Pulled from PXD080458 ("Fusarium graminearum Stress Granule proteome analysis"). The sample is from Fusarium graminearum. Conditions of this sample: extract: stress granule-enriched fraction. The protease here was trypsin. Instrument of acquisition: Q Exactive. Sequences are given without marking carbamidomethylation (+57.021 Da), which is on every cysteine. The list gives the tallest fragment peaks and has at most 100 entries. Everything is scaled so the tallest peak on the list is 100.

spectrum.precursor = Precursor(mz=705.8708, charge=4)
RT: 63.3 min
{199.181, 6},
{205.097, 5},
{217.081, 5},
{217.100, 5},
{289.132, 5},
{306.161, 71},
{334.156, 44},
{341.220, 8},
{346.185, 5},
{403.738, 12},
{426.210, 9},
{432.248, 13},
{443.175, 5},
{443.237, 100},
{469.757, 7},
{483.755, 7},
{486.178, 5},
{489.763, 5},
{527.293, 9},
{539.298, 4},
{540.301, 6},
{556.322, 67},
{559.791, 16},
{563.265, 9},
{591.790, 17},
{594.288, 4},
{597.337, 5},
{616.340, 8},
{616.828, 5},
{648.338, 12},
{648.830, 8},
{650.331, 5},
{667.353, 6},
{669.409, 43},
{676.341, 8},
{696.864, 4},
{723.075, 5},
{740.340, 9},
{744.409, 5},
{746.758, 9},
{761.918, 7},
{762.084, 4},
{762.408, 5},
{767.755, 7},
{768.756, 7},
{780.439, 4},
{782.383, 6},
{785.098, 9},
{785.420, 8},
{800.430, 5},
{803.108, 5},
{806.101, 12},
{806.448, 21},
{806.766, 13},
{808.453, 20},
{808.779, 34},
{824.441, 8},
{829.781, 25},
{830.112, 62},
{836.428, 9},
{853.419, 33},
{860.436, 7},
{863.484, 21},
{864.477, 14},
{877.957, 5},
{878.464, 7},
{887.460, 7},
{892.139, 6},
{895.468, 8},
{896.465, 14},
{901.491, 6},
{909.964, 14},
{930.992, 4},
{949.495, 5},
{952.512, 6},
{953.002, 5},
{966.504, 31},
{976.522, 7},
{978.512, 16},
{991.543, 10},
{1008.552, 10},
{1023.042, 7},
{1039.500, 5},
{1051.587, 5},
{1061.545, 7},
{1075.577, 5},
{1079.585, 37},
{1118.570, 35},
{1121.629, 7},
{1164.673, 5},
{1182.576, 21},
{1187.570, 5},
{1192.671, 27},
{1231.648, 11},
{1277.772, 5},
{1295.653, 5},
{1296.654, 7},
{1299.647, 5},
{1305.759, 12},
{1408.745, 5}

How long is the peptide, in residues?
25 residues long.

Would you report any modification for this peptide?
Affirmative: oxidation on M16.

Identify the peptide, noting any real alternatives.
  FWADALRPNDLLLIGM[+15.9949]DGHILPGNR (confidence 99%)

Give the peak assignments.
346.185,y3
443.237,y4
556.322,y5
669.409,y6
403.738,y7 2+
863.484,y8
432.248,y8 2+
978.512,y9
489.763,y9 2+
1182.576,y11
591.790,y11 2+
1295.653,y12
648.338,y12 2+
1408.745,y13
767.755,y21 3+
806.101,y22 3+
829.781,y23 3+
334.156,b2
860.436,b7
1299.647,b11
650.331,b11 2+
426.210,y4-NH3
539.298,y5-NH3
1118.570,y11-CH4SO
559.791,y11-CH4SO 2+
306.161,a2
830.112,y23 3+ M+1
1296.654,y12 M+1

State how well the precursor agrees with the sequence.
Error 0.0 ppm vs. calculated m/z 705.8708.

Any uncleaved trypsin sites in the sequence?
Count: 0.